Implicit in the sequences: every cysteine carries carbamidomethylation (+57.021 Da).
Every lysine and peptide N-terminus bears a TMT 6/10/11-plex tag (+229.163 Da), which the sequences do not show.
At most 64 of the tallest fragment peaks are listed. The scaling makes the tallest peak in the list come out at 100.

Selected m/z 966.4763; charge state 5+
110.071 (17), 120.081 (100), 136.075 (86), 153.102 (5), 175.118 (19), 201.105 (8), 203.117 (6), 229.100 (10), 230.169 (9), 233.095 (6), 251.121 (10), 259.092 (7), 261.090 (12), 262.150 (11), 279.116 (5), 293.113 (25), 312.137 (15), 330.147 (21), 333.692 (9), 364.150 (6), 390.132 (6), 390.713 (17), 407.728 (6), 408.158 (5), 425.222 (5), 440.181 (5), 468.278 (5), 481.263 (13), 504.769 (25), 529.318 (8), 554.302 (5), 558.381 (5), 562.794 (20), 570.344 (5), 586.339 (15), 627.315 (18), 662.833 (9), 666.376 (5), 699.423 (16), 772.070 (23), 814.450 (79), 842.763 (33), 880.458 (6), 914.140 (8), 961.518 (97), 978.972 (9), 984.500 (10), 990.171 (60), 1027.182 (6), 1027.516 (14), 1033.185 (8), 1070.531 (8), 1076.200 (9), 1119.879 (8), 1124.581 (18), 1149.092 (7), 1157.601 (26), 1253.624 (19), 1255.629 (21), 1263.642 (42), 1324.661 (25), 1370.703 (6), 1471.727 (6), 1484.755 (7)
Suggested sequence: LNEIDFYEAFMEEPMTIPDKPNSEEEIVSFVEEHRR 0.99
Molecular formula: C209[13C]8H329N49[15N]2O69S2
Mass error: -0.1 ppm
Protein: Calsequestrin-1 (Casq1, O09165)
Organism: Mus musculus
Order not shown by the fragments: L1-E3, P14-M15, P18-D19, P21-E33, H34-R35
Peak assignments: {"175.118": "y1 +R", "468.278": "y3 +HR", "978.972": "y16++", "1157.601": "y17++ +K", "772.070": "y17+++", "1263.642": "y19++ +PD", "842.763": "y19+++", "880.458": "y20+++ +I", "1370.703": "y21++ +T", "914.140": "y21+++", "1484.755": "y23++ +PM", "990.171": "y23+++", "1033.185": "y24+++ +E", "1076.200": "y25+++ +E", "1119.879": "y26+++ +M", "586.339": "b3 +LNE", "699.423": "b4 +I", "814.450": "b5 +D", "961.518": "b6 +F", "1124.581": "b7 +Y", "1253.624": "b8 +E", "1324.661": "b9 +A", "1471.727": "b10 +F", "1149.092": "y17-NH3++", "201.105": "int(PM-CO)", "229.100": "int(PM)", "233.095": "int(MT)", "251.121": "int(FM-CO)", "259.092": "int(EE)", "261.090": "int(ME)", "279.116": "int(FM)", "293.113": "int(YE)", "312.137": "int(PMT-H2O)", "330.147": "int(PMT)", "364.150": "int(YEA)", "390.132": "int(MEE)", "408.158": "int(FME)", "440.181": "int(FYE)", "570.344": "int(PDK)", "110.071": "imm. H", "120.081": "imm. F", "136.075": "imm. Y", "230.169": "intact tag"}

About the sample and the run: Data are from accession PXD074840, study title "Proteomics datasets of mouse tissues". Source species: Mus musculus. Conditions of this sample: strain: C57BL/6N; sex: male and female mixed in TMT set. Digest: trypsin. The spectra come from Orbitrap Exploris 240, and fragmentation was by HCD.